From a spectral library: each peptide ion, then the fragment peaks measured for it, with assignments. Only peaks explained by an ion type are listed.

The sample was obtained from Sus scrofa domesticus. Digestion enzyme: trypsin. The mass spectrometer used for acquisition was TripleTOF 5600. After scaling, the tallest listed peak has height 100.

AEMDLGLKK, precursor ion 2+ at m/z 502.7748
(104.052, 3) Imm-M,(129.102, 10) y1-H2O,(173.089, 10) a2,(201.087, 30) b2,
(275.207, 7) y2,(402.738, 17) y7++,(445.318, 13) y4,(447.146, 7) b4,
(458.253, 18) y8-H2O++,(558.394, 34) y5,(655.424, 7) y6-H2O,(673.427, 21) y6,
(804.468, 100) y7,(933.492, 3) y8
Est. probability: 99%

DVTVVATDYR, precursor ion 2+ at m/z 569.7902
(173.130, 4) internal VT-CO,(187.109, 19) a2,(201.122, 5) internal VT,(215.102, 13) b2,
(298.138, 22) b3-H2O,(316.151, 8) b3,(338.182, 27) y2,(387.226, 2) a4,
(397.206, 24) b4-H2O,(415.220, 11) b4,(453.210, 5) y3,(462.745, 4) y8++,
(486.290, 3) a5,(514.282, 8) b5,(554.255, 10) y4,(560.788, 7) prec-H2O++,
(585.332, 3) b6,(607.288, 2) y5-H2O,(625.295, 51) y5,(706.359, 3) y6-H2O,
(707.326, 2) y6-NH3,(724.361, 100) y6,(801.400, 1) b8,(823.432, 30) y7,
(924.476, 46) y8
Est. probability: 99%

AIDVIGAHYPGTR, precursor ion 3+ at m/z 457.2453
(157.133, 17) a2,(175.117, 6) y1,(300.155, 8) b3,(486.256, 19) y9++,
(519.273, 3) b10++,(535.797, 6) y10++,(593.304, 100) y5,(730.365, 17) y6,
(858.418, 11) y8,(971.506, 8) y9
Est. probability: 99%

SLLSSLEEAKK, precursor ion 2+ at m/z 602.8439
(130.088, 4) y1-NH3,(173.129, 27) a2,(201.123, 31) b2,(314.205, 13) b3,
(330.128, 5) internal EEA,(346.245, 11) y3,(401.246, 8) b4,(493.778, 4) y9-H2O++,
(502.793, 15) y9++,(717.422, 10) y6,(804.439, 29) y7,(873.477, 7) y8-H2O,
(891.473, 100) y8,(1004.563, 59) y9
Est. probability: 99%

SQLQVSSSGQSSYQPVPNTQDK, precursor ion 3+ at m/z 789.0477
(129.101, 9) y1-H2O,(136.076, 10) Imm-Y,(212.102, 6) internal PN,(216.098, 19) b2,
(226.119, 7) internal QP,(292.129, 7) internal YQ,(329.183, 13) b3,(457.241, 13) b4,
(491.249, 14) y4,(539.281, 5) b5-NH3,(556.236, 10) internal PNTQD,(556.309, 18) b5,
(605.289, 9) y5,(643.345, 5) b6,(684.327, 9) y6-H2O,(685.311, 7) y6-NH3,
(702.340, 95) y6,(801.414, 7) y7,(881.433, 6) y8-NH3,(898.461, 100) y8,
(1009.492, 13) y9-NH3,(1026.513, 7) y9,(1189.579, 18) y10,(1276.611, 7) y11,
(1467.675, 5) b14
Est. probability: 99%

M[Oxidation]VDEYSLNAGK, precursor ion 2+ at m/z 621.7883
(129.100, 9) y1-H2O,(219.120, 66) a2,(362.143, 9) b3,(389.208, 27) y4,
(491.179, 22) b4,(589.334, 36) y6,(589.784, 36) prec-CH4SO++,(612.773, 27) prec-H2O++,
(752.407, 18) y7,(863.422, 9) y8-H2O,(978.442, 9) y9-H2O,(996.456, 100) y9,
(1095.517, 9) y10
Est. probability: 99%